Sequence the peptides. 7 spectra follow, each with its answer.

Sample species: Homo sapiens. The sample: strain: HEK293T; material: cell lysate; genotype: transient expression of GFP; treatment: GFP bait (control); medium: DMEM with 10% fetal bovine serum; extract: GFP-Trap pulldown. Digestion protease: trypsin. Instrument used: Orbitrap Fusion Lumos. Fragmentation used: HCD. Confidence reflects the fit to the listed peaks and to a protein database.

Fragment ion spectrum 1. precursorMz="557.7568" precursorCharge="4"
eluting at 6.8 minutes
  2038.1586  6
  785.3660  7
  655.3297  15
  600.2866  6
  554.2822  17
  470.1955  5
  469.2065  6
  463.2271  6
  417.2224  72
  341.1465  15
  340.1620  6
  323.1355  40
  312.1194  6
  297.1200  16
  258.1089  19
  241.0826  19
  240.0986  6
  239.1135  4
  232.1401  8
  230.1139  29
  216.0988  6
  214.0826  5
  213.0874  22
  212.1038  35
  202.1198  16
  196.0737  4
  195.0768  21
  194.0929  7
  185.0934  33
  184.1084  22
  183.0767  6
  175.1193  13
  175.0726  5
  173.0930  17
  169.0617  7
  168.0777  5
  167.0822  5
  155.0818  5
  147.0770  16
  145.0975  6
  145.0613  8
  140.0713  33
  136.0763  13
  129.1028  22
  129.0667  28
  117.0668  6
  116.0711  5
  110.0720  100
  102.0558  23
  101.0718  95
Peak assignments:
* 101.0718 = a1
* 102.0558 = E immonium
* 110.0720 = H immonium
* 145.0975 = int(AT-28)
* 155.0818 = int(AT-18)
* 173.0930 = int(AT)
* 175.1193 = y1
* 202.1198 = a2
* 212.1038 = b2-18
* 213.0874 = b2-17
* 216.0988 = int(TN)
* 230.1139 = b2
* 232.1401 = y2
* 239.1135 = int(TH)
* 240.0986 = int(QE-18)
* 258.1089 = int(QE)
* 340.1620 = b3-18
* 341.1465 = b3-17
* 417.2224 = y4
* 469.2065 = b4-18
* 470.1955 = b4-17
* 554.2822 = y5
* 655.3297 = y6
* 785.3660 = y14(2+)
Candidate: QTQEATNDQNRGTETHGQGR
Conf.: 0.90
Modifications: none | Formula: C85H138N34O37 | Precursor mass error: +0.8 ppm | Taxon: Homo sapiens | Observed mass: 2226.998 Da

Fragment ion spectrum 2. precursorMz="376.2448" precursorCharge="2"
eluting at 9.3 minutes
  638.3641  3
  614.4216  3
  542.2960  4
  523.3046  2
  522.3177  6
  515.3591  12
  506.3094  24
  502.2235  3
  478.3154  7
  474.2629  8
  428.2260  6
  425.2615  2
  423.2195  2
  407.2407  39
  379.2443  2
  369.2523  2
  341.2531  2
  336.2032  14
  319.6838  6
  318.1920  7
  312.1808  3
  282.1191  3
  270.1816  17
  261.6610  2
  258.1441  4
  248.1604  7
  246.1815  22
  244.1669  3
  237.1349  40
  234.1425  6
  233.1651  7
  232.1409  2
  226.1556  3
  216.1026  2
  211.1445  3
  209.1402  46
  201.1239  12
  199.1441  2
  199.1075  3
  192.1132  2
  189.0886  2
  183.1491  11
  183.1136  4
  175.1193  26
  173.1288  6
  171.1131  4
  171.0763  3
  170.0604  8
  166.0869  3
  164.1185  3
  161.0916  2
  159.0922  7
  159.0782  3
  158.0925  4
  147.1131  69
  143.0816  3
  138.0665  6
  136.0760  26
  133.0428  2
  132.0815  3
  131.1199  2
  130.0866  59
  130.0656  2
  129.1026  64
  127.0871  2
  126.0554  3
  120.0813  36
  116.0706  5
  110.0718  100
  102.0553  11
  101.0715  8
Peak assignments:
* 110.0718 = H immonium
* 129.1026 = y1-18
* 130.0866 = y1-17
* 147.1131 = y1
* 171.1131 = int(VA)
* 199.1441 = int(VV)
* 209.1402 = a2
* 237.1349 = b2
* 246.1815 = y2
* 270.1816 = int(VVA)
* 318.1920 = b3-18
* 336.2032 = b3
* 369.2523 = int(VVAV)
* 379.2443 = a4
* 407.2407 = b4
* 478.3154 = a5
* 506.3094 = b5
* 515.3591 = y5
* 614.4216 = y6
Candidate: HVVAVVK
Conf.: 0.99
Modifications: none | Formula: C35H62N10O8 | Precursor mass error: -0.2 ppm | Taxon: Homo sapiens | Observed mass: 750.475 Da

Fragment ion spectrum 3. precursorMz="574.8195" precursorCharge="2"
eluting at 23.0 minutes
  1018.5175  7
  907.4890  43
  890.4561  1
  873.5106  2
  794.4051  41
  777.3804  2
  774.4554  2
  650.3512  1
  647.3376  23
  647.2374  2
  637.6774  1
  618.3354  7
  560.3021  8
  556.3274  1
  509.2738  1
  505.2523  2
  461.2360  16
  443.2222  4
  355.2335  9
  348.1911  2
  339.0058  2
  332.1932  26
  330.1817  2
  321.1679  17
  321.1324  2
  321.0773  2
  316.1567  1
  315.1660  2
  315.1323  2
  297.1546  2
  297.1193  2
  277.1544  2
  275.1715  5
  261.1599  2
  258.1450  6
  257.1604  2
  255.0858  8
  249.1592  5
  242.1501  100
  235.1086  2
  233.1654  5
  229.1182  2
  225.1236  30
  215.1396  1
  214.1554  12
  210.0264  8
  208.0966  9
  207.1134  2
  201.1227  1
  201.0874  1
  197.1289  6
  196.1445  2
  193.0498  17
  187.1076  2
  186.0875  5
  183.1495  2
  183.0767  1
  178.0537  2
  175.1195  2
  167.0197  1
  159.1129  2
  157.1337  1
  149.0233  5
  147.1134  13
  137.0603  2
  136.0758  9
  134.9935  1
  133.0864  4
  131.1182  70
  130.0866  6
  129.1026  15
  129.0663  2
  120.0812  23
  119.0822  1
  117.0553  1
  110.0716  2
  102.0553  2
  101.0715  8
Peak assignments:
* 101.0715 = Q immonium
* 102.0553 = E immonium
* 120.0812 = F immonium
* 129.1026 = y1-18
* 130.0866 = y1-17
* 147.1134 = y1
* 159.1129 = int(SV-28)
* 186.0875 = int(GQ)
* 187.1076 = int(SV)
* 201.1227 = int(VE-28)
* 207.1134 = int(FS-28)
* 214.1554 = a2
* 225.1236 = b2-17
* 229.1182 = int(VE)
* 233.1654 = int(IF-28)
* 235.1086 = int(FS)
* 242.1501 = b2
* 257.1604 = y2-18
* 258.1450 = y2-17
* 261.1599 = int(IF)
* 275.1715 = y2
* 297.1193 = int(EGQ-18)
* 315.1323 = int(EGQ)
* 315.1660 = y3-17
* 330.1817 = int(IFS-18)
* 332.1932 = y3
* 348.1911 = int(IFS)
* 355.2335 = b3
* 443.2222 = y4-18
* 461.2360 = y4
* 509.2738 = y9-18(2+)
* 560.3021 = y5
* 647.3376 = y6
* 777.3804 = y7-17
* 794.4051 = y7
* 890.4561 = y8-17
* 907.4890 = y8
* 1018.5175 = y9-17
Candidate: LQIFSVEGQK
Conf.: 0.99
Modifications: none | Formula: C52H85N13O16 | Precursor mass error: +0.6 ppm | Taxon: Homo sapiens | Observed mass: 1147.624 Da

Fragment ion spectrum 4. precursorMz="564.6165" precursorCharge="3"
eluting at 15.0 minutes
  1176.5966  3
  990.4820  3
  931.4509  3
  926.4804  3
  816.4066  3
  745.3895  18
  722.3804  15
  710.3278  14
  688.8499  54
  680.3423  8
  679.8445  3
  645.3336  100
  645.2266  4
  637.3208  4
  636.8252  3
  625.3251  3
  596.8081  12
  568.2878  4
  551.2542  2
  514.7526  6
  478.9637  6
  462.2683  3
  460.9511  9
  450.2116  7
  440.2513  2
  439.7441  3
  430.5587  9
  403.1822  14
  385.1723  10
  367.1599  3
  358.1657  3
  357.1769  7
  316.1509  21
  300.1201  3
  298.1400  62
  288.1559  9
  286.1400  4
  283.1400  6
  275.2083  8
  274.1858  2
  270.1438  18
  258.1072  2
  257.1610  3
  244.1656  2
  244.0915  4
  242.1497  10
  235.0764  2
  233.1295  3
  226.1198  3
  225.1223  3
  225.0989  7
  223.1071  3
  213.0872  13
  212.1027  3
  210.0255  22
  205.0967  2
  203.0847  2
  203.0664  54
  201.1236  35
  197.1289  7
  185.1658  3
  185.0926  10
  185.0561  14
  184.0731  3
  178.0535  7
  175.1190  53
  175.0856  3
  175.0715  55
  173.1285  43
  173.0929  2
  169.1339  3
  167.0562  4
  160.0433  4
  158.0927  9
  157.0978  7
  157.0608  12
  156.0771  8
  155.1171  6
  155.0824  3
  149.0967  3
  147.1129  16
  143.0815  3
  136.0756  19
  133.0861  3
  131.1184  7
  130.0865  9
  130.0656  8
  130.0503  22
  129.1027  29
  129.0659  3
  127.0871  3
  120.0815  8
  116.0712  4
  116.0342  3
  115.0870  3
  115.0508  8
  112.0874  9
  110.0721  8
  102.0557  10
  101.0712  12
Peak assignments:
* 101.0712 = Q immonium
* 102.0557 = E immonium
* 112.0874 = R-17 immonium
* 127.0871 = int(PG-28)
* 136.0756 = Y immonium
* 155.0824 = int(PG)
* 157.0978 = int(SP-28)
* 158.0927 = y1-17
* 173.1285 = int(SL-28)
* 175.0715 = a2
* 175.1190 = y1
* 185.0561 = b2-18
* 185.0926 = int(SP)
* 201.1236 = int(SL)
* 203.0664 = b2
* 257.1610 = y2-17
* 258.1072 = int(QE)
* 274.1858 = y2
* 283.1400 = int(PGQ)
* 288.1559 = a3
* 298.1400 = b3-18
* 316.1509 = b3
* 385.1723 = b4-18
* 403.1822 = b4
* 439.7441 = y7(2+)
* 462.2683 = y4
* 568.2878 = y9(2+)
* 596.8081 = y10(2+)
* 625.3251 = y5
* 636.8252 = y11-17(2+)
* 637.3208 = y11-17(2+) M+1
* 645.3336 = y11(2+)
* 679.8445 = y12-18(2+)
* 680.3423 = y12-17(2+)
* 688.8499 = y12(2+)
* 722.3804 = y6
* 745.3895 = y13(2+)
Candidate: DSLSPGQERPYSTVR
Conf.: 0.99
Modifications: none | Formula: C71H114N22O26 | Precursor mass error: +0.1 ppm | Taxon: Homo sapiens | Observed mass: 1690.828 Da

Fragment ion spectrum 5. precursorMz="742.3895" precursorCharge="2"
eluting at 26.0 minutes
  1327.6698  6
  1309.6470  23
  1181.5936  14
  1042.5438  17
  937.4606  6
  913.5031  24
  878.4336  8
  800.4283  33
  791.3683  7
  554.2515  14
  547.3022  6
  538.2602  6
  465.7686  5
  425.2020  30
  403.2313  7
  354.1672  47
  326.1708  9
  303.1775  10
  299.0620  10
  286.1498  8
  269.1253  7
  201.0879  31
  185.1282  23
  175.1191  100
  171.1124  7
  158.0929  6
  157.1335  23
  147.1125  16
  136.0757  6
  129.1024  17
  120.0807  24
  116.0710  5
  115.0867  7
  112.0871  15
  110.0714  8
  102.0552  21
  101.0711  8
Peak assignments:
* 101.0711 = Q immonium
* 102.0552 = E immonium
* 112.0871 = R-17 immonium
* 157.1335 = int(IA-28)
* 158.0929 = y1-17
* 175.1191 = y1
* 185.1282 = int(IA)
* 201.0879 = int(AE)
* 286.1498 = y2-17
* 303.1775 = y2
* 326.1708 = a3
* 354.1672 = b3
* 425.2020 = b4
* 465.7686 = y7(2+)
* 547.3022 = y4
* 554.2515 = b5
* 800.4283 = y6-17
* 913.5031 = y7-17
* 937.4606 = b8
* 1042.5438 = y8-17
* 1181.5936 = b10
* 1309.6470 = b11
Candidate: [-17.0265]-QEIAEINRMIQR
Conf.: 0.99
Modifications: cyclisation to pyroglutamate on the N-terminus | Formula: C62H106N20O20S | Precursor mass error: +2.1 ppm | Observed mass: 1482.764 Da

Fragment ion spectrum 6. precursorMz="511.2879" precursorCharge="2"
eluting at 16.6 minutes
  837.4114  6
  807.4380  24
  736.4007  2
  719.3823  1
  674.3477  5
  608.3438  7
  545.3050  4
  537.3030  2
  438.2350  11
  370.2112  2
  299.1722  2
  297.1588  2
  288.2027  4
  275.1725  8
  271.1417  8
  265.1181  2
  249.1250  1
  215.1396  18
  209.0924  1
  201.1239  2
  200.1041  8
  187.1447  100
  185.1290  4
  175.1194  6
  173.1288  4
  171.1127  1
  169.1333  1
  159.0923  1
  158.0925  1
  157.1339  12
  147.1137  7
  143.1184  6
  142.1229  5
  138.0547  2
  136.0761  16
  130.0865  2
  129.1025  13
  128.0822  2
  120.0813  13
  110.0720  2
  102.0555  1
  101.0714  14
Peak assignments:
* 101.0714 = Q immonium
* 129.1025 = y1-18
* 130.0865 = y1-17
* 136.0761 = Y immonium
* 143.1184 = int(AV-28)
* 147.1137 = y1
* 157.1339 = int(IA-28)
* 171.1127 = int(AV)
* 185.1290 = int(IA)
* 187.1447 = a2
* 200.1041 = int(AQ)
* 201.1239 = y2-17
* 215.1396 = b2
* 271.1417 = int(AQA)
* 275.1725 = y3
* 299.1722 = int(QAV)
* 370.2112 = int(AQAV)
* 438.2350 = y4
* 537.3030 = y5
* 608.3438 = y6
* 719.3823 = y7-17
* 736.4007 = y7
* 807.4380 = y8
Candidate: TIAQAVYGAK
Conf.: 0.99
Modifications: none | Formula: C46H76N12O14 | Precursor mass error: +0.8 ppm | Taxon: Homo sapiens | Observed mass: 1020.561 Da

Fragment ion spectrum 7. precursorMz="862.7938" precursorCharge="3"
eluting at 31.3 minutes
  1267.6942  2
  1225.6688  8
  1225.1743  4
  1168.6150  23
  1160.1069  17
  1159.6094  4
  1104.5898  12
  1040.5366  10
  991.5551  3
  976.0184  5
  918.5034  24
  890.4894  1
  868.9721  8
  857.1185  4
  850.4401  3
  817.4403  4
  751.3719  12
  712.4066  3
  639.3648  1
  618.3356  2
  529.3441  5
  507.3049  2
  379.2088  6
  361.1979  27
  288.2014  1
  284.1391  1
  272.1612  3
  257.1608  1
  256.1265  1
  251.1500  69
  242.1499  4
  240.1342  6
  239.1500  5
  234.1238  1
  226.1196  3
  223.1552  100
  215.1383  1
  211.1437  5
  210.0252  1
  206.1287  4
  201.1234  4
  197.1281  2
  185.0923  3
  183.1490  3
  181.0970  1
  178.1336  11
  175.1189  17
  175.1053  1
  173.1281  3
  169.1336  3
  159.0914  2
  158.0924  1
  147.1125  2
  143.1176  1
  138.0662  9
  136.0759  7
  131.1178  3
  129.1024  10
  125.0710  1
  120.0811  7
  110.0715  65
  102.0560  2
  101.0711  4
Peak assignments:
* 101.0711 = Q immonium
* 102.0560 = E immonium
* 110.0715 = H immonium
* 136.0759 = Y immonium
* 158.0924 = y1-17
* 169.1336 = int(VP-28)
* 175.1189 = y1
* 185.0923 = int(PS)
* 197.1281 = int(VP)
* 223.1552 = a2
* 242.1499 = int(IQ)
* 251.1500 = b2
* 257.1608 = int(QK)
* 288.2014 = y2
* 361.1979 = b3-18
* 379.2088 = b3
* 507.3049 = b4
* 529.3441 = y4
* 618.3356 = b5-18
* 712.4066 = y11(2+)
* 751.3719 = b6
* 850.4401 = b7
* 857.1185 = precursor-17(3+)
* 868.9721 = y14(2+)
* 918.5034 = y15(2+)
* 976.0184 = y16(2+)
* 991.5551 = y8
* 1040.5366 = y17(2+)
* 1104.5898 = y18(2+)
* 1159.6094 = y19-18(2+)
* 1160.1069 = y19-17(2+)
* 1168.6150 = y19(2+)
* 1267.6942 = y10
Candidate: HIQKEDVPSERYLGYLEQLLR
Conf.: 0.99
Modifications: none | Formula: C116H184N32O35 | Precursor mass error: -0.2 ppm | Taxon: Bos taurus | Observed mass: 2585.360 Da